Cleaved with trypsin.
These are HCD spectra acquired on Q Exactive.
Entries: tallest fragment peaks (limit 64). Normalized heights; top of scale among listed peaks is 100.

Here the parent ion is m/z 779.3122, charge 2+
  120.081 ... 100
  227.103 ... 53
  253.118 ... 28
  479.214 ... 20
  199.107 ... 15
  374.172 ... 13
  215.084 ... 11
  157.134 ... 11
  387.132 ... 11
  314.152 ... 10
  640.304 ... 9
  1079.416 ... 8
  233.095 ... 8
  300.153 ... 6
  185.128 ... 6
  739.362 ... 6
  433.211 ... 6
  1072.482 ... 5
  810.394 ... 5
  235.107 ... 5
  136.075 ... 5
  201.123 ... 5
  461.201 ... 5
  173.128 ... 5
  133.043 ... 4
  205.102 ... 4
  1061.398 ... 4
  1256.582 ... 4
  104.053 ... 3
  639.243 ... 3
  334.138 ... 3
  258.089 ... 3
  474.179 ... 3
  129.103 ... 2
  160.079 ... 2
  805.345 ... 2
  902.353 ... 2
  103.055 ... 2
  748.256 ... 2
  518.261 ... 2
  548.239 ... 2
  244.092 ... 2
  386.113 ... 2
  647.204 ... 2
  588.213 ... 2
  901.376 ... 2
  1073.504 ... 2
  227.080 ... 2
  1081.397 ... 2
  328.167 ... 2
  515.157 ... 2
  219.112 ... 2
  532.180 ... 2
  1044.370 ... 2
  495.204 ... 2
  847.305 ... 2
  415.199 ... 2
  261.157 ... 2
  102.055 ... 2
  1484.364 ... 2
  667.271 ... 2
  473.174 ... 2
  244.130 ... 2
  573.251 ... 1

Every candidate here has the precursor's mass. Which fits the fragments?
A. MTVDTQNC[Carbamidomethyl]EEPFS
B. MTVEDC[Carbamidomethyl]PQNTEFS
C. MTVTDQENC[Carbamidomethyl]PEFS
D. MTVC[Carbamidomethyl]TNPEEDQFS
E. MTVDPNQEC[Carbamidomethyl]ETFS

MTVTDQENC[Carbamidomethyl]PEFS, choice C.

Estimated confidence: near certain, 99%
Labelled peaks: Imm-F at 120.081 | internal PE at 227.103 | y2 at 253.118 | y4 at 479.214 | internal PE-CO at 199.107 | internal PEF at 374.172 | b2-H2O at 215.084 | internal C[Carbamidomethyl]PE at 387.132 | b3-H2O at 314.152 | b9 at 1079.416 | b2 at 233.095 | b4 at 433.211 | y2-H2O at 235.107 | internal TV at 201.123 | y4-H2O at 461.201 | internal TV-CO at 173.128 | Imm-C(cam) at 133.043 | a2 at 205.102 | b9-H2O at 1061.398 | Imm-M at 104.053 | y5 at 639.243 | internal C[Carbamidomethyl]P at 258.089 | internal TDQE at 474.179 | b7 at 805.345 | b8-NH3 at 902.353 | b5 at 548.239 | internal DQ at 244.092 | b8-H2O at 901.376 | internal QENC[Carbamidomethyl] at 532.180 | b4-H2O at 415.199 | Imm-E at 102.055